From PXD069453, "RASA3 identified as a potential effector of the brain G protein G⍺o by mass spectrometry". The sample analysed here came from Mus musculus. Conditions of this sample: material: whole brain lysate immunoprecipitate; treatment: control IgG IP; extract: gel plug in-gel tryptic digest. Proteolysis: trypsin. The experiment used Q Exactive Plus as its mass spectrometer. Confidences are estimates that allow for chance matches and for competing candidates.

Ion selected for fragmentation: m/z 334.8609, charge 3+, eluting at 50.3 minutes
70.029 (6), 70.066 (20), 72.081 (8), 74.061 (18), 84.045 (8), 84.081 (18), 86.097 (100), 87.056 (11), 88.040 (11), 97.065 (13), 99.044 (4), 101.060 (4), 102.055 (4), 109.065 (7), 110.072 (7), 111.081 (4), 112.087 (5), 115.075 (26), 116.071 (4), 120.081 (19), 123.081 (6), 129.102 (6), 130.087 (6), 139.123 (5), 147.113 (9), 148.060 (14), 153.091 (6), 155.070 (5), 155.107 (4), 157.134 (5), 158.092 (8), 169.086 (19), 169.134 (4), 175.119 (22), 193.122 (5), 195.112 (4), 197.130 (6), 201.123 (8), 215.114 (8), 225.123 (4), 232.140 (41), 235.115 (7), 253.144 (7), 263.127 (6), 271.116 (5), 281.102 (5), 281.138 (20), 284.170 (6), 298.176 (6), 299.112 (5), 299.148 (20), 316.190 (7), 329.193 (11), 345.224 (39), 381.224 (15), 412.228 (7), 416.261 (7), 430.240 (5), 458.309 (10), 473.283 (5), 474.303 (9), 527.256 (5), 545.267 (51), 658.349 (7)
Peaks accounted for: 175.119 [y_1], 232.140 [y_2], 345.224 [y_3], 458.309 [y_4], 329.193 [b_3], 430.240 [b_4], 545.267 [b_5], 658.349 [b_6], 158.092 [y_1-NH3], 215.114 [y_2-NH3], 412.228 [b_4-H2O], 527.256 [b_5-H2O], 74.061 [imm T], 86.097 [imm L/I], 88.040 [imm D], 112.087 [imm R-NH3]
Match: RTATDLIGR
Match probability: 99%
Modifications: none
Chemical formula: C41H75N15O14
Calculated monoisotopic mass: 1001.5618 Da
Mass error: -0.9 ppm
Share of listed intensity explained: 46%
Backbone bonds with an ion: 6 of 8
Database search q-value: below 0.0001
Measured neutral mass: 1001.561 Da
Order not shown by the fragments: R1-A3